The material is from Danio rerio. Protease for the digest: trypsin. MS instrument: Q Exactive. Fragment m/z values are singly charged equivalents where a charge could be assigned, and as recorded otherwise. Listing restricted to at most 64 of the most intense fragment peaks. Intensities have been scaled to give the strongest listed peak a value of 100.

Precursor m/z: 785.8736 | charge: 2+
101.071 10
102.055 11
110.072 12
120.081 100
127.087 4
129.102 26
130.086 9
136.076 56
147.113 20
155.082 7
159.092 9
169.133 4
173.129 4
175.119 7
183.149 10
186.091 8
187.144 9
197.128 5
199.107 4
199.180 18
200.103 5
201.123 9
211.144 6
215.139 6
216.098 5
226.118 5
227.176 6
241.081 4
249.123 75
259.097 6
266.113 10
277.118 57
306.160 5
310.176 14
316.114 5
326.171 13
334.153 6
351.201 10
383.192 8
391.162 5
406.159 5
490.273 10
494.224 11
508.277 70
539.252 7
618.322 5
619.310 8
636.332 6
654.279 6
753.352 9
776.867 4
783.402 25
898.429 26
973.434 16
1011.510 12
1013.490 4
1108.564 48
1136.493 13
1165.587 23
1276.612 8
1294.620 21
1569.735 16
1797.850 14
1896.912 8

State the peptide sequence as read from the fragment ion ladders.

At charge 2+, a precursor m/z of 785.8736 gives a neutral mass of 1569.733 Da.

Beginning at water plus a proton (19.018), read the y ions from the C-terminus:
y1 147.113: +128.095 = K
y2 310.176: +163.063 = Y
y4 508.277: +198.101 = perhaps P + T (order unknown)
y5 636.332: +128.055 = Q
y6 783.402: +147.070 = F
y7 898.429: +115.027 = D
y8 1011.510: +113.081 = L/I
y9 1108.564: +97.054 = P
y10 1165.587: +57.023 = G
y11 1294.620: +129.033 = E
What remains between the final y ion and the whole peptide (MH+)? 276.12 = perhaps E + F (order unknown)

b series, reading in from the N-terminus, initial value a proton (1.007):
b2 277.118: +276.111 = perhaps E + F (order unknown)
b3 406.159: +129.041 = E

That gives <276.111>EGPLDFQ<198.101>YK; these steps do not settle the rest. L = Leu or Ile.

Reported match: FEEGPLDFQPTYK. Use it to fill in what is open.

- FE: calculated 276.111, observed 276.111
- PT: calculated 198.100, observed 198.101
The peptide's calculated mass is 1569.735 Da.

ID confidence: 0.99
Fragment matches: 120.081 is imm F; 249.123 is a2; 508.277 is y4; 277.118 is b2; 136.076 is imm Y; 1108.564 is y9; 129.102 is y1-H2O; 898.429 is y7; 783.402 is y6; 1165.587 is y10; 1294.620 is y11; 147.113 is y1; 310.176 is y2; 326.171 is int(PLD); 1011.510 is y8; 102.055 is imm E; 101.071 is imm Q; 183.149 is int(PL-CO); 130.086 is y1-NH3; 1276.612 is y11-H2O; 383.192 is int(GPLD); 619.310 is y5-NH3; 155.082 is int(GP); 636.332 is y5; 211.144 is int(PL); 391.162 is int(DFQ); 406.159 is b3; 618.322 is y5-H2O; 226.118 is int(QP); 316.114 is int(EEG); 199.107 is int(PT); 127.087 is int(GP-CO); 776.867 is precursor-H2O++